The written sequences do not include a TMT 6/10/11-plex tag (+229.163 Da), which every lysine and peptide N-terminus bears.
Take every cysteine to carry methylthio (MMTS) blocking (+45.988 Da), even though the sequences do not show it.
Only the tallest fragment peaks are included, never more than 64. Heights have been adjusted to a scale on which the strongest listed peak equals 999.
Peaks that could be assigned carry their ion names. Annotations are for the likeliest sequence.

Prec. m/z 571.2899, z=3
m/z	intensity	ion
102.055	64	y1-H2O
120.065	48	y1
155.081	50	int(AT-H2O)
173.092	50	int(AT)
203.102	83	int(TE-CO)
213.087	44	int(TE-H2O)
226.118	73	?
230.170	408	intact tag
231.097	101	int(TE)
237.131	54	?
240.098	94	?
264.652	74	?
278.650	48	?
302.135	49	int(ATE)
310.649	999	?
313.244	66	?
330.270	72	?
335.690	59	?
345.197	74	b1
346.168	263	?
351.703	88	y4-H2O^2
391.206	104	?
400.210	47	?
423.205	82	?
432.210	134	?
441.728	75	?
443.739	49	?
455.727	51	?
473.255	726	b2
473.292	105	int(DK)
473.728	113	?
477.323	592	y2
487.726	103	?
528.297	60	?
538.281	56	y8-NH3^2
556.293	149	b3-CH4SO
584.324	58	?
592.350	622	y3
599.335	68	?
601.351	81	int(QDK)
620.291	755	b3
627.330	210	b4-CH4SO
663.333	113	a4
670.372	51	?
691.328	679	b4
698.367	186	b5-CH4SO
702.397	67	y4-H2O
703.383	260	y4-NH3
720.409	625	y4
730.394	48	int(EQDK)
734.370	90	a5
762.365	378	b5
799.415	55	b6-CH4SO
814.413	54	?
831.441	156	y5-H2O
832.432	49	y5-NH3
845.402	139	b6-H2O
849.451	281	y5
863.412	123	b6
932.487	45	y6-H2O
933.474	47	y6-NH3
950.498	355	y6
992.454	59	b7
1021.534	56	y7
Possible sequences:
1. DQM[Oxidation]AATEQDKT (very high, 99%)
PTMs: oxidation on M3
Molecular formula: C64[13C]8H120N16[15N]2O27S
Calculated mass: 1710.8500 Da
Intensity explained: 74%
From protein: Sarcoplasmic/endoplasmic reticulum calcium ATPase 1 (Atp2a1, Q8R429)
Species: Mus musculus
Precursor neutral mass: 1710.848 Da
Peptide ends: one end was not made by the enzyme
Stretches of unproven order: none

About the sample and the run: The sample originates from Mus musculus. Experimental condition: strain: C57BL/6J; material: quadriceps muscle; extract: TiO2 phosphopeptide enrichment (acetyl-lysine flow-through); sex: female; mixed groups: young, aged, aged + Corylin, pooled reference. The protein sample was treated with trypsin for digestion. Mass spectrometer used: Orbitrap Fusion Lumos.